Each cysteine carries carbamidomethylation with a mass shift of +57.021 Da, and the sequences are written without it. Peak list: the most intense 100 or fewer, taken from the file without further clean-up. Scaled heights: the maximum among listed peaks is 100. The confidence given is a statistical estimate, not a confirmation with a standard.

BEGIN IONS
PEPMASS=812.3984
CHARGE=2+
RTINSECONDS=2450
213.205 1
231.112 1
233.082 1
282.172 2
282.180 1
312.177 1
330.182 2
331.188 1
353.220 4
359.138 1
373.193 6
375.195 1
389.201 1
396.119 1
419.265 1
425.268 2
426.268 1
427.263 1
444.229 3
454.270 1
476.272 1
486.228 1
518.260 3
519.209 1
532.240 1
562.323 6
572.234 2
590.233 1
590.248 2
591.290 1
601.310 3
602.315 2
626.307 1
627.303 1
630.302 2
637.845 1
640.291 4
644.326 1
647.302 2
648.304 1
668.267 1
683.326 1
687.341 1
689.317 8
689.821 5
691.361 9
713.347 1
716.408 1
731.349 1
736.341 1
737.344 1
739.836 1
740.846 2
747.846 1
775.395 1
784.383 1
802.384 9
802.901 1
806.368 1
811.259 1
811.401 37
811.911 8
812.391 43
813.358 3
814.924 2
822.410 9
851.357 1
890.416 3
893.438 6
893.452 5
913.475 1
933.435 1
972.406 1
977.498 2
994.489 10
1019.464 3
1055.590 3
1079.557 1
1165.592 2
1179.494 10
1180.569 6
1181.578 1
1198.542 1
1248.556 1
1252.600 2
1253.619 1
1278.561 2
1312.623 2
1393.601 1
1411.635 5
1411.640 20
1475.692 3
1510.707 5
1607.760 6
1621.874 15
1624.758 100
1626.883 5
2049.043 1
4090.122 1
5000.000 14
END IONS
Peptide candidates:
- IVCAWTAMEHIHR [99%]
Intensity explained: 20%
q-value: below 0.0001
Measured neutral mass: 1622.782 Da
Residues whose order the peaks leave open: H12-R13
Ions assigned:
- 312.177: y2
- 373.193: b3
- 425.268: y3
- 426.268: y3 M+1
- 444.229: b4
- 562.323: y4
- 602.315: a5
- 626.307: y10++
- 630.302: b5
- 691.361: y5
- 713.347: b6-H2O
- 731.349: b6
- 784.383: b7-H2O
- 802.384: b7
- 822.410: y6
- 893.438: y7
- 933.435: b8
- 994.489: y8
- 1180.569: y9
- 1181.578: y9 M+1
- 1312.623: b11
- 1393.601: y11-H2O
- 1411.635: y11
- 1510.707: y12

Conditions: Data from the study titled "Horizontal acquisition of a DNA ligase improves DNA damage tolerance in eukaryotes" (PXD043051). The sample analysed here came from Adineta vaga. The sample: material: whole animal soluble protein extract. Enzyme: trypsin. Spectrometer: timsTOF Pro.